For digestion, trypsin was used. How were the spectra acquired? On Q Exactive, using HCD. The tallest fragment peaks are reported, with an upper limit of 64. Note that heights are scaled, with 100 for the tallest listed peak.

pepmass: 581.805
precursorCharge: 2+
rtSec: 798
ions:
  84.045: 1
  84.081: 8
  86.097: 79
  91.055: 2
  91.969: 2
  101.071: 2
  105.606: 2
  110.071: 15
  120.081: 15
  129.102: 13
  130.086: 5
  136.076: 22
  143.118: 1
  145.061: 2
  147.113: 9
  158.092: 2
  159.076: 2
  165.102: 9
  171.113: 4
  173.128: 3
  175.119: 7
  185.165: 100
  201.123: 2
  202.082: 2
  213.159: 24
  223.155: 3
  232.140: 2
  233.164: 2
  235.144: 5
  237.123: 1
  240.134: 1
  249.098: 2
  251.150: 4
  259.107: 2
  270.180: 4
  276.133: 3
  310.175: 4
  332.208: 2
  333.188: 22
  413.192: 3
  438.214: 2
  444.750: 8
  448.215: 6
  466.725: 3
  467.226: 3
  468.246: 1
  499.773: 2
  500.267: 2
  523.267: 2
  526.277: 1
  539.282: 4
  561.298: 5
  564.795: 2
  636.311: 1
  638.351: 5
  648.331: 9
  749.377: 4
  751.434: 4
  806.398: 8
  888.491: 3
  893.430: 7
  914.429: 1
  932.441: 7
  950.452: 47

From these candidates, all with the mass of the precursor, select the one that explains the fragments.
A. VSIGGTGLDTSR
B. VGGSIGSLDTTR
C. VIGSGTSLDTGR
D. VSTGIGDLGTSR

Answer: C

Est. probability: 90%
Fragment ions: {"L/I immonium": 86.097, "int(IG-28)": 143.118, "int(GS)": 145.061, "y_1-17": 158.092, "int(GT)": 159.076, "int(IG)": 171.113, "int(SL-28)": 173.128, "y_1": 175.119, "a_2": 185.165, "int(SL)": 201.123, "int(GSG)": 202.082, "b_2": 213.159, "y_2": 232.140, "b_3": 270.180, "y_3": 333.188, "y_9-18^2": 438.214, "y_4": 448.215, "y_10-18^2": 466.725, "y_10-18^2+i": 467.226, "y_11-18^2": 523.267, "y_5": 561.298, "y_6": 648.331, "y_7": 749.377, "y_8": 806.398, "y_9": 893.430, "y_10-18": 932.441, "y_10": 950.452}